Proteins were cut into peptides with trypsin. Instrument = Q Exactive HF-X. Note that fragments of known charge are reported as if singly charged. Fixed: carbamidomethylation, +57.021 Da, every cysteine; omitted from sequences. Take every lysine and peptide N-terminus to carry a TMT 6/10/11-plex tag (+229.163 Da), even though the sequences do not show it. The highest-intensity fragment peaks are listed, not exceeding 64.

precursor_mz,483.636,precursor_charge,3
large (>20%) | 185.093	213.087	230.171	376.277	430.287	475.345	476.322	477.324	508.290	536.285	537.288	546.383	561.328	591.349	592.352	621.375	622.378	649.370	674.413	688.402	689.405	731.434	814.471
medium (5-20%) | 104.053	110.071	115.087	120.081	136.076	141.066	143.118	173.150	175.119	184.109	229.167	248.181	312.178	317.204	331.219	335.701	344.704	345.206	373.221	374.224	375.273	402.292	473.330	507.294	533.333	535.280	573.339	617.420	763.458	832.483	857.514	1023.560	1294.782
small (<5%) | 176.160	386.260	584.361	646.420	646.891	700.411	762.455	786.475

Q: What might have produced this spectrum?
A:
* TVMLGTAAVK (prob. 0.99)

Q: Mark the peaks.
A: [(376.277, "y1+ +K"), (475.345, "y2+ +V"), (546.383, "y3+ +A"), (617.420, "y4+ +A"), (331.219, "b1+ +T"), (430.287, "b2+ +V"), (561.328, "b3+ +M"), (674.413, "b4+ +L"), (731.434, "b5+ +G"), (832.483, "b6+ +T"), (814.471, "b6-H2O+"), (402.292, "a2+"), (533.333, "a3+"), (646.420, "a4+"), (104.053, "M immonium"), (230.171, "whole tag")]

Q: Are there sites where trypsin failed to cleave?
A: Count: 0.

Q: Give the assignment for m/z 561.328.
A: The identity of the m/z 561.328 peak is b3+: the first 3 residues (TVM), charge 1+.

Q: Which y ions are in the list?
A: y1, y2, y3 and y4.

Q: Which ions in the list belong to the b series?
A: b1, b2, b3, b4, b5 and b6.